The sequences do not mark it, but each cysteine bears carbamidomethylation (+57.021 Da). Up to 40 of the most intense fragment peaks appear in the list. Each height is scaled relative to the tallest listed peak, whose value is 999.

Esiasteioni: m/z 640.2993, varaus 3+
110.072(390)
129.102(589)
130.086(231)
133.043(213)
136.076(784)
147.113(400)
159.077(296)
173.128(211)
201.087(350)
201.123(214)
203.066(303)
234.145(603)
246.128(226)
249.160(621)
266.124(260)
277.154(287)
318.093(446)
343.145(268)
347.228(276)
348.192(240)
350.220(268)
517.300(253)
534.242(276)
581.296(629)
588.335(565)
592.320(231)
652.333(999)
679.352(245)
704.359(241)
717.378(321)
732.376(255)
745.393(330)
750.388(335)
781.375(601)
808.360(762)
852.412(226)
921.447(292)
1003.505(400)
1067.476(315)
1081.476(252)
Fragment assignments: 652.333 [y6], 581.296 [y5], 234.145 [y2], 781.375 [y7], 129.102 [y1-H2O], 588.335 [y6-CH4SO], 318.093 [internal SDD], 147.113 [y1], 110.072 [Imm-H], 201.087 [internal AE], 750.388 [b7], 717.378 [y7-CH4SO], 1067.476 [b10], 203.066 [internal SD], 159.077 [internal SA], 347.228 [y3], 534.242 [b10²⁺], 350.220 [b3], 266.124 [internal HQ], 732.376 [b7-H2O], 517.300 [y5-CH4SO], 679.352 [b6], 130.086 [y1-NH3], 592.320 [b5], 852.412 [y8], 201.123 [internal IS], 173.128 [internal IS-CO]
Matches: {"LVHQNSASDDAEASM[Oxidation]ISK": "99%"}
Chemical formula: C77H127N23O32S
Precursor mass error: +1.2 ppm
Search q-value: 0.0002
Protein: Cullin-1 (CUL1, Q13616)
Position in protein: 474-491
Taxon: Homo sapiens
Stretches of unproven order: L1-H3, Q4-N5, S8-D10, S14-M15

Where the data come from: The sample analysed here came from Homo sapiens. Recorded for this sample: strain: HEK293T; material: cells; genotype: Flag empty vector; treatment: pull-down control (Flag empty vector); extract: anti-Flag immunoprecipitate. Proteins were proteolysed with trypsin. Data were collected with HCD fragmentation on Q Exactive.